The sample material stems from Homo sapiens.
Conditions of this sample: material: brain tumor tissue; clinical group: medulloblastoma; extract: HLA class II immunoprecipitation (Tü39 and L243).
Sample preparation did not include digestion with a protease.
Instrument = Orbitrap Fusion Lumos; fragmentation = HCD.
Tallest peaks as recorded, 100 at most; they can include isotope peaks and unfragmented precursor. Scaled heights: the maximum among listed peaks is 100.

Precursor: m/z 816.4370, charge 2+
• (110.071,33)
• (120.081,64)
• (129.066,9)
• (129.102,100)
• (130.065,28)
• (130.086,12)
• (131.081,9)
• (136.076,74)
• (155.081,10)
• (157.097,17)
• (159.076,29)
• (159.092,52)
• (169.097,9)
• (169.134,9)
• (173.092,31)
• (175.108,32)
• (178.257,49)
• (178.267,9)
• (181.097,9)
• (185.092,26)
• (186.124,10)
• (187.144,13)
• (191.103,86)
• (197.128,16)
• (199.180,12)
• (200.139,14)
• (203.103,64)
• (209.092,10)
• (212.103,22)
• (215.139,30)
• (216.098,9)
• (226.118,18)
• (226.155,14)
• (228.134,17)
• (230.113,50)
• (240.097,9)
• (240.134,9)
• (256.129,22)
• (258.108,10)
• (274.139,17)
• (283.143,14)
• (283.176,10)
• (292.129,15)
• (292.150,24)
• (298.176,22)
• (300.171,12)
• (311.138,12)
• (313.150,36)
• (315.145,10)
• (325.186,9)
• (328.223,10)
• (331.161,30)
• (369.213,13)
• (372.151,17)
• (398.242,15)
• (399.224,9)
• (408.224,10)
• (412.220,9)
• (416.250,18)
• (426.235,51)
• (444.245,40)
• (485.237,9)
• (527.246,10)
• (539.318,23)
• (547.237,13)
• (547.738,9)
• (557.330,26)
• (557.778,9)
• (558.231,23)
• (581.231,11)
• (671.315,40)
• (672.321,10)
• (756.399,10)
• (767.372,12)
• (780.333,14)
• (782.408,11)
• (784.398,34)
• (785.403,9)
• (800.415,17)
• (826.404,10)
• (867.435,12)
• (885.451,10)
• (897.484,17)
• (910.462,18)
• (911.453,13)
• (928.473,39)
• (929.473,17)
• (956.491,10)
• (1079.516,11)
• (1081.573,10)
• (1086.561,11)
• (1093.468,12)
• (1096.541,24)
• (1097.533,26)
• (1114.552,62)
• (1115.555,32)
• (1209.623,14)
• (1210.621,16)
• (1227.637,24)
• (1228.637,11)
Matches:
* TGATLINEQWLLTTA (99%)
Modifications: none | Cleavages seen: 11 of 14 | Measured neutral mass: 1630.859 Da | Order not fixed by the main ion series: T1-G2, N7-E8, T14-A15
Labelled peaks:
mz,ion
131.081,a2
159.076,b2
159.092,imm W
173.092,y2-H2O
191.103,y2
212.103,b3-H2O
230.113,b3
274.139,y3-H2O
292.150,y3
313.150,b4-H2O
328.223,TLI internal
331.161,b4
372.151,NEQ internal
416.250,a5
426.235,b5-H2O
444.245,b5
485.237,INEQ internal
539.318,b6-H2O
557.330,b6
558.231,NEQW internal
782.408,b8-H2O
800.415,b8
910.462,b9-H2O
911.453,b9-NH3
928.473,b9
929.473,b9 13C
1086.561,a10
1096.541,b10-H2O
1097.533,b10-NH3
1114.552,b10
1115.555,b10 13C
1209.623,b11-H2O
1210.621,b11-H2O 13C
1227.637,b11
1228.637,b11 13C